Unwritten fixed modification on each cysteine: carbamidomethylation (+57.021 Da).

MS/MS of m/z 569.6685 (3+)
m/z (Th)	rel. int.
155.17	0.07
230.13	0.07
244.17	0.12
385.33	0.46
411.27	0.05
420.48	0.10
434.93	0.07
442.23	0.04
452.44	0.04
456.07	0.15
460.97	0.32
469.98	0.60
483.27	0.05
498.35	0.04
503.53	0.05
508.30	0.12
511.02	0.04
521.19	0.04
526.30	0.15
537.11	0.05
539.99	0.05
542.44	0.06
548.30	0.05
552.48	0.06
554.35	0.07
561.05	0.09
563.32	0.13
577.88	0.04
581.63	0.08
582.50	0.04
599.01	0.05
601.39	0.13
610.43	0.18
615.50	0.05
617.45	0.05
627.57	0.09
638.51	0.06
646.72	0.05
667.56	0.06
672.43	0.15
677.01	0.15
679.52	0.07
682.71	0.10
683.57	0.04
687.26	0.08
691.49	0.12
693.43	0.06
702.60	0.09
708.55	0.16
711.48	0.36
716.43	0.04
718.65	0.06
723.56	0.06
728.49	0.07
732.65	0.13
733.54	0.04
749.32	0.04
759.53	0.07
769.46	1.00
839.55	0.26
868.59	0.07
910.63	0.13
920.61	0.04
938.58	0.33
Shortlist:
1. SVRAPVTKVPAGGGSVPK (0.99)
Calculated monoisotopic mass: 1705.9839 Da
Backbone bonds with an ion: 8 of 17
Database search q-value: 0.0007
Source protein: PDZ and LIM domain protein 3 (PDLIM3, A0A6J0UD35)
Residues: 272-289
Neutral mass: 1705.984 Da
Order not shown by the fragments: S1-P5, G12-V16, P17-K18
Annotation: 244.17 = y2, 385.33 = y9^2, 420.48 = b8^2, 434.93 = y10^2, 456.07 = y15^3 or b15^3, 460.97 = b9-H2O^2, 469.98 = b9^2, 526.30 = y6-H2O, 599.01 = y13^2, 601.39 = y7, 610.43 = b6, 672.43 = y8, 682.71 = y15^2 or b15^2, 693.43 = b7-H2O, 711.48 = b7, 732.65 = b16^2, 769.46 = y9, 839.55 = b8, 868.59 = y10, 920.61 = b9-H2O, 938.58 = b9

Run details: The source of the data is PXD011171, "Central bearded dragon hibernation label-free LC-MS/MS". Source organism: Pogona vitticeps. Peptides were generated by digestion with trypsin. For these measurements the instrument was Orbitrap Fusion Lumos. The fragment scans are low resolution (about ±0.5 m/z).